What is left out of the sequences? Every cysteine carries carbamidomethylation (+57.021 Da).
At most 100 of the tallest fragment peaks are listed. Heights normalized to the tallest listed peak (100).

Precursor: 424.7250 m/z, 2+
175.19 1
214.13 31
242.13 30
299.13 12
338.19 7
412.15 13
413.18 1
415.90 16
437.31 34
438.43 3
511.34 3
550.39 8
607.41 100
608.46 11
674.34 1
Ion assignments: [(175.19, "y1"), (214.13, "a2"), (242.13, "b2"), (412.15, "b4"), (413.18, "b4 M+1"), (415.90, "precursor-18(2+)"), (437.31, "y3"), (438.43, "y3 M+1"), (607.41, "y5"), (608.46, "y5 M+1"), (674.34, "b6")]
Sequences that fit:
1. QIAVMMR (80%)
Neutral mass: 847.435 Da

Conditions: This sample is of Arabidopsis thaliana origin. Experimental condition: material: recombinant phototropin2 protein. The protease here was trypsin. Recorded on LTQ Orbitrap. Fragments were measured at unit resolution, so match them within 0.5 m/z.